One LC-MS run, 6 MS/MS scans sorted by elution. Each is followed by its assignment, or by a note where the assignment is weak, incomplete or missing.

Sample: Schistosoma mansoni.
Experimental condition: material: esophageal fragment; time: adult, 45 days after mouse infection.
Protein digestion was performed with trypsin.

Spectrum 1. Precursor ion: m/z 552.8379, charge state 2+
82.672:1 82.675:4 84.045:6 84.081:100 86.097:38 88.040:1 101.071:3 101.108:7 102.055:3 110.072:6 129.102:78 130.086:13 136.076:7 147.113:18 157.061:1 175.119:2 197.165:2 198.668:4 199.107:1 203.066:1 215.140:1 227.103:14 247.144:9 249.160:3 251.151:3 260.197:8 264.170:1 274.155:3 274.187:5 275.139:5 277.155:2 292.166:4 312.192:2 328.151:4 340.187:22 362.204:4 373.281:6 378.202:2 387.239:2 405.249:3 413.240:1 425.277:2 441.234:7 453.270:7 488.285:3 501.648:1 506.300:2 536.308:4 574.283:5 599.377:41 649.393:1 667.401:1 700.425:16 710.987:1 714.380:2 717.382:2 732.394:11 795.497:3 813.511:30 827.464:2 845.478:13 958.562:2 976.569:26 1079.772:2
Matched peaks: 84.045 = imm. E-H2O, 84.081 = imm. K-NH3, 86.097 = imm. L/I, 101.108 = a1+, 102.055 = imm. E, 129.102 = y1-H2O+, 130.086 = y1-NH3+, 136.076 = imm. Y, 147.113 = y1+, 199.107 = internal TP, 215.140 = internal LT, 227.103 = internal PE, 249.160 = internal YL-CO, 260.197 = y2+, 264.170 = a2+, 274.155 = b2-H2O+, 275.139 = b2-NH3+, 277.155 = internal YL, 292.166 = b2+, 312.192 = internal LTP, 328.151 = internal TPE, 340.187 = internal PEI, 373.281 = y3+, 378.202 = internal YLT, 387.239 = b3-H2O+, 405.249 = b3+, 441.234 = internal LTPE, 453.270 = internal PEII, 488.285 = b4-H2O+, 506.300 = b4+, 599.377 = y5+, 700.425 = y6+, 714.380 = b6-H2O+, 732.394 = b6+, 795.497 = y7-H2O+, 813.511 = y7+, 827.464 = b7-H2O+, 845.478 = b7+, 958.562 = b8+, 976.569 = y8+
Proposed peptide: KYLTPEIIK, 99%
Error: +2.0 ppm | Matched intensity: 88% | Bond coverage: 7 of 8

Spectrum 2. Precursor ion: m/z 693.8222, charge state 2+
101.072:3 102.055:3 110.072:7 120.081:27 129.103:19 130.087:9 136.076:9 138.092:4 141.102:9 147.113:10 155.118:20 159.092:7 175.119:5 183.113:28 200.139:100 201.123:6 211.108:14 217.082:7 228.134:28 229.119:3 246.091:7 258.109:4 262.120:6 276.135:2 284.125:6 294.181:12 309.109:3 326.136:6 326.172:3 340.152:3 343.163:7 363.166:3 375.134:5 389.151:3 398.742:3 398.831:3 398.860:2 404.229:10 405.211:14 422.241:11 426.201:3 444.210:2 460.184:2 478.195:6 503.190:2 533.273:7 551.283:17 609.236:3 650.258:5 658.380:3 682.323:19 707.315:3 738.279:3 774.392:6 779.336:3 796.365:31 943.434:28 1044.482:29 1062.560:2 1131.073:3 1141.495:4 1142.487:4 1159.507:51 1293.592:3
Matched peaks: 101.072 = imm. Q, 102.055 = imm. E, 120.081 = imm. F, 129.103 = y1-H2O+, 130.087 = y1-NH3+, 147.113 = y1+, 200.139 = a2+, 201.123 = internal LD-CO, 211.108 = b2-NH3+, 217.082 = internal DT, 228.134 = b2+, 229.119 = internal LD, 246.091 = internal NM, 258.109 = internal EQ, 262.120 = internal FN, 276.135 = internal QF, 294.181 = y2+, 326.136 = b3-NH3+, 343.163 = b3+, 363.166 = internal TFN, 375.134 = internal NME, 389.151 = internal MEQ, 404.229 = y3-H2O+, 405.211 = y3-NH3+, 422.241 = y3+, 426.201 = b4-H2O+, 444.210 = b4+, 478.195 = internal DTFN, 503.190 = internal NMEQ, 533.273 = y4-H2O+, 551.283 = y4+, 682.323 = y5+, 779.336 = y6-NH3+, 796.365 = y6+, 943.434 = y7+, 1044.482 = y8+, 1141.495 = y9-H2O+, 1142.487 = y9-NH3+, 1159.507 = y9+
Proposed peptide: NLDTFNMEQFK, 99%
Error: +0.9 ppm | Matched intensity: 78% | Bond coverage: 9 of 10 | Taxon: Schistosoma mansoni

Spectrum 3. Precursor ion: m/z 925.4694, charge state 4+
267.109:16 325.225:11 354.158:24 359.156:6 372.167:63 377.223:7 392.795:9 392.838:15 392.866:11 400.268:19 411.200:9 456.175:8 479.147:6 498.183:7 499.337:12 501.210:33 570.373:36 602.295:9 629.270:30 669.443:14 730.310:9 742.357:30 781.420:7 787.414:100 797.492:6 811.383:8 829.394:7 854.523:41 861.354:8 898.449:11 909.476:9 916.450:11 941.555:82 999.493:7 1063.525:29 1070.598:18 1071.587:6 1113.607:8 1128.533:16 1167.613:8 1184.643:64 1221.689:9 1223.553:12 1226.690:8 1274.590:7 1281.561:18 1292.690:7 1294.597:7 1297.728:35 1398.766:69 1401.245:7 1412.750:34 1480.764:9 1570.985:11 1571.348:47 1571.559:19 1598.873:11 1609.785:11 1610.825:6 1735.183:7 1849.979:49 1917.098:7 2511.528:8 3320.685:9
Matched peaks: 325.225 = internal PVK, 400.268 = y3+, 479.147 = b4+, 499.337 = y4+, 570.373 = y5+, 669.443 = y6+, 730.310 = b7-H2O+, 854.523 = y8+, 861.354 = b8-H2O+, 909.476 = p-CH4SO++++, 941.555 = y9+, 1070.598 = y10+, 1128.533 = b11-CH4SO+, 1167.613 = y11-NH3+, 1184.643 = y11+, 1297.728 = y12+, 1398.766 = y13+
Proposed peptide: M[Oxidation]TDDGVLMLEAPVKVDQNQSLTLNESGQVAVRPK, 80%; else MTDDGVLM[Oxidation]LEAPVKVDQNQSLTLNESGQVAVRPK, 5%

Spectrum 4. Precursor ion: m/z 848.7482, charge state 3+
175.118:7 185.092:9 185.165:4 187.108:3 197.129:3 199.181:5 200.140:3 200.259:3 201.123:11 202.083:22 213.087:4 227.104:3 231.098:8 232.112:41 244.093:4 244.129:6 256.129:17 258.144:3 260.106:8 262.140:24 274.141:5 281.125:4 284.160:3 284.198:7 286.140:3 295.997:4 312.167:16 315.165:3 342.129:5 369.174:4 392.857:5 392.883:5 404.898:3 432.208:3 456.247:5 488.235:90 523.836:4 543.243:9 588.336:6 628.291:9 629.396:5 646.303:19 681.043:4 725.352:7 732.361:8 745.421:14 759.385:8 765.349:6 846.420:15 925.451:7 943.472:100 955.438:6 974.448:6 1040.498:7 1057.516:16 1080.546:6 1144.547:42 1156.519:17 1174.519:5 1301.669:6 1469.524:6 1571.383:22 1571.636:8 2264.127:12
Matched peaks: 185.092 = internal SP, 201.123 = internal SL, 202.083 = b2+, 213.087 = internal TE-H2O, 227.104 = internal PE, 231.098 = internal TE, 244.129 = y2-H2O+, 256.129 = internal GTP, 258.144 = internal SIG, 262.140 = y2+, 281.125 = b3-H2O+, 286.140 = y5-H2O++, 315.165 = internal ISN, 342.129 = internal PED, 456.247 = internal PSIGT, 488.235 = y4+, 543.243 = internal PSTEQ, 628.291 = y6-H2O+, 646.303 = y6+, 759.385 = y7+, 846.420 = y8+, 943.472 = y9+, 1040.498 = y10-NH3+, 1057.516 = y10+, 1144.547 = y11+, 1156.519 = b11-H2O+, 1174.519 = b11+
Proposed peptide: NSPSTEQSLTELISNPSIGTPEDK, 90%
Error: -0.4 ppm | Matched intensity: 63% | Bond coverage: 10 of 23 | Taxon: Schistosoma mansoni

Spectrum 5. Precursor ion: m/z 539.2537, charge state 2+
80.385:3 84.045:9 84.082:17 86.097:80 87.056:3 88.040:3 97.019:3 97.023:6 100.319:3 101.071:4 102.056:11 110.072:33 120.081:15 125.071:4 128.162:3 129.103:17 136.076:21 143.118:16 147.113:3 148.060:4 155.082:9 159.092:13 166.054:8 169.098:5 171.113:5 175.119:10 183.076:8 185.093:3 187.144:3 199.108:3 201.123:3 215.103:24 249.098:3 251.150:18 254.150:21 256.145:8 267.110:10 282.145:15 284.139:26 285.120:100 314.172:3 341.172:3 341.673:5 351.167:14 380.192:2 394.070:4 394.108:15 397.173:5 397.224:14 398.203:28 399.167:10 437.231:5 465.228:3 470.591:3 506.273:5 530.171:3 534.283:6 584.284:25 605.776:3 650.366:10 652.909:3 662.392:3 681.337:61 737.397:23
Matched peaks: 84.045 = a1+, 86.097 = imm. L/I, 88.040 = imm. D, 101.071 = imm. Q, 102.056 = imm. E, 110.072 = imm. H, 143.118 = internal AV-CO, 148.060 = y1+, 155.082 = a2+, 159.092 = imm. W, 171.113 = internal AV, 183.076 = b2+, 215.103 = internal VD, 251.150 = internal IH, 254.150 = a3+, 256.145 = internal PW-CO, 267.110 = y2-H2O+, 282.145 = b3+, 284.139 = internal PW, 285.120 = y2+, 341.172 = y5++, 380.192 = y3-H2O+, 397.173 = b4+, 397.224 = internal PWI, 398.203 = y3+, 399.167 = internal DPW, 437.231 = internal WIH, 534.283 = internal PWIH, 584.284 = y4+, 681.337 = y5+
Proposed peptide: [Gln->pyro-Glu]-QAVDPWIHE, 99%
Error: +0.1 ppm | Matched intensity: 71% | Bond coverage: 7 of 8 | Taxon: Schistosoma mansoni

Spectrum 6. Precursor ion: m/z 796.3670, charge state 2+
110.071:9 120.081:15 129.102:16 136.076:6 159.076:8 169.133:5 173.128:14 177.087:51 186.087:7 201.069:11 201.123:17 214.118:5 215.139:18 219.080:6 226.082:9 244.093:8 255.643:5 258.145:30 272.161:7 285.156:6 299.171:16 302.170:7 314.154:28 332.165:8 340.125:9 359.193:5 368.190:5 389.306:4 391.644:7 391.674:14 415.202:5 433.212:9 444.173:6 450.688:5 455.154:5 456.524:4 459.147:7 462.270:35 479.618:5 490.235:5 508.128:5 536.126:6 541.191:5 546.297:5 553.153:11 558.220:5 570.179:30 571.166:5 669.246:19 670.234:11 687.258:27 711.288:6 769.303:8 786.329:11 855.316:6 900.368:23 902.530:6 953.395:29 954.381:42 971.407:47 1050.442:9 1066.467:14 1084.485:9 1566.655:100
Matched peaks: 159.076 = y2-H2O+, 173.128 = internal SL-CO, 177.087 = y2+, 186.087 = internal NA, 201.069 = internal MS-H2O, 201.123 = internal SL, 214.118 = internal VN, 215.139 = internal LT, 219.080 = internal MS, 226.082 = b2-H2O+, 244.093 = b2+, 272.161 = y3-H2O+, 285.156 = internal VNA, 299.171 = internal NAI, 302.170 = internal SLT, 314.154 = internal IMS-H2O, 332.165 = internal IMS, 340.125 = b3-H2O+, 359.193 = y4-H2O+, 433.212 = internal MSLT, 444.173 = internal NDDV, 455.154 = b4-H2O+, 459.147 = internal NNDD, 490.235 = y5-H2O+, 570.179 = b5-H2O+, 571.166 = b5-NH3+, 669.246 = b6-H2O+, 670.234 = b6-NH3+, 687.258 = b6+, 769.303 = b7-NH3+, 786.329 = b7+, 900.368 = b8+, 953.395 = b9-H2O+, 954.381 = b9-NH3+, 971.407 = b9+, 1084.485 = b10+
Proposed peptide: ENNDDVVNAIMSLTG, 99%
Error: -0.1 ppm | Matched intensity: 61% | Bond coverage: 7 of 14 | Taxon: Schistosoma mansoni